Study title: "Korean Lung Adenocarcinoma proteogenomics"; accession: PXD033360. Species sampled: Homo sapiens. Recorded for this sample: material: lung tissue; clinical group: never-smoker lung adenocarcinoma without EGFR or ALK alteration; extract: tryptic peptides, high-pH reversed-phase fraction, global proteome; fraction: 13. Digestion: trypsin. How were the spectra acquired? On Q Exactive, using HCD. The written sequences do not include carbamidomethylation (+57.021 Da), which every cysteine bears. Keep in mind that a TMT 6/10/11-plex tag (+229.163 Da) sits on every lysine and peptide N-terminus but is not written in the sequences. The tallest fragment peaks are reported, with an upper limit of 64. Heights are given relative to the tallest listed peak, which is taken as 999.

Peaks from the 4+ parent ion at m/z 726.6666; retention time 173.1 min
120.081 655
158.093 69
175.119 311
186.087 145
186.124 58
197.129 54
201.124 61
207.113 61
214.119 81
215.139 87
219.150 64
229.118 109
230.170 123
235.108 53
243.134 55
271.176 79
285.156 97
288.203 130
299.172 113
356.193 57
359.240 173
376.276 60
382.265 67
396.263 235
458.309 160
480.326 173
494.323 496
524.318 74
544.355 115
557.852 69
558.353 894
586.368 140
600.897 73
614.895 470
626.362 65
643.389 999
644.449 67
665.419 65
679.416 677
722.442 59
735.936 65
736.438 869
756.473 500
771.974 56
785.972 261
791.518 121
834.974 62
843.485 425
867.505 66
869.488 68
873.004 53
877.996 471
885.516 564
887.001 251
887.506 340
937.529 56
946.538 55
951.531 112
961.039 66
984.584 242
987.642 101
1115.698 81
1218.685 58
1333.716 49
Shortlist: {"GKFPVQLENVDSFVELGQVALR": "almost certain"}
Modified residues: only the fixed ones
Molecular formula: C127[13C]8H217N31[15N]2O37
Monoisotopic mass: 2902.6322 Da
Backbone bonds with an ion: 19 of 21
Species: Homo sapiens
Precursor neutral mass: 2902.637 Da
Residues whose order the peaks leave open: G1-K2, P4-V5
Labelled peaks:
  120.08 imm. F
  158.09 y1-NH3+
  175.12 y1+
  186.09 internal-GQ
  186.12 internal-NV-CO
  197.13 internal-PV
  201.12 internal-VE-CO
  207.11 internal-SF-CO
  214.12 internal-NV
  215.14 internal-LE-CO
  229.12 internal-VE
  230.17 whole tag
  235.11 internal-SF
  243.13 internal-LE
  271.18 y2-NH3+
  285.16 internal-GQV
  288.20 y2+
  299.17 internal-LGQ
  356.19 internal-GQVA
  359.24 y3+
  396.26 b3++
  458.31 y4+
  494.32 b5++
  558.35 b6++
  586.37 y5+
  614.90 b7++
  626.36 y6-NH3+
  643.39 y6+
  644.45 b2+
  679.42 b8++
  736.44 b9++
  756.47 y7+
  785.97 b10++
  791.52 b3+
  834.97 b11-NH3++
  843.49 b11++
  867.51 y8-H2O+
  878.00 b12-H2O++
  885.52 y8+
  887.00 b12++
  887.51 b12++ iso1
  951.53 b13-H2O++
  984.58 y9+
  987.64 b5+
  1115.70 b6+
  1218.69 y11+
  1333.72 y12+